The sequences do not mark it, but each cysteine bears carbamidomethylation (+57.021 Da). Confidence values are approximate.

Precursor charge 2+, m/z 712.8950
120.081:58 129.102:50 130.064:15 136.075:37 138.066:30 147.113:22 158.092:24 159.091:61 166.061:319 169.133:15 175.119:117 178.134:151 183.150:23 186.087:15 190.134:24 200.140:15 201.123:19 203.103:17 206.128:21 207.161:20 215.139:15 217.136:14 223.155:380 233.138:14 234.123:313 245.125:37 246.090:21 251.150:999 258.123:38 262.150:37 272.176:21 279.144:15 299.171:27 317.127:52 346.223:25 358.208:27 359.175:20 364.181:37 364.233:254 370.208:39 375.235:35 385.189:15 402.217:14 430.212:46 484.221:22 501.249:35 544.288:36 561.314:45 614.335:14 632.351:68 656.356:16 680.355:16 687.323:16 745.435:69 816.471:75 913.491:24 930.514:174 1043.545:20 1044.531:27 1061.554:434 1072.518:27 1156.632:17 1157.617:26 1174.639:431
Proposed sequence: LHIMNALAWLSR 99%
Modified residues: none; Chemical formula: C65H105N19O15S; Precursor error: -0.3 ppm; Explained intensity: 74%
Matched peaks:
120.081 58 none
129.102 50 none
130.064 15 none
136.075 37 none
138.066 30 none
147.113 22 none
158.092 24 y1-NH3
159.091 61 immonium W
166.061 319 none
169.133 15 none
175.119 117 y1
178.134 151 none
183.150 23 none
186.087 15 int(NA)
190.134 24 none
200.140 15 none
201.123 19 int(LS)
203.103 17 none
206.128 21 none
207.161 20 none
215.139 15 none
217.136 14 none
223.155 380 a2
233.138 14 b2-H2O
234.123 313 none
245.125 37 y2-NH3
246.090 21 int(MN)
251.150 999 b2
258.123 38 int(AW)
262.150 37 y2
272.176 21 none
279.144 15 none
299.171 27 int(NAL)
317.127 52 int(MNA)
346.223 25 b3-H2O
358.208 27 y3-NH3
359.175 20 int(IMN)
364.181 37 none
364.233 254 b3
370.208 39 int(NALA)
375.235 35 y3
385.189 15 none
402.217 14 none
430.212 46 int(IMNA)
484.221 22 none
501.249 35 none
544.288 36 y4-NH3
561.314 45 y4
614.335 14 y5-H2O
632.351 68 y5
656.356 16 y11²⁺
680.355 16 b6
687.323 16 none
745.435 69 y6
816.471 75 y7
913.491 24 y8-NH3
930.514 174 y8
1043.545 20 y9-H2O
1044.531 27 y9-NH3
1061.554 434 y9
1072.518 27 none
1156.632 17 y10-H2O
1157.617 26 y10-NH3
1174.639 431 y10

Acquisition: The peptides come from proteins digested with trypsin. The instrument used was Q Exactive.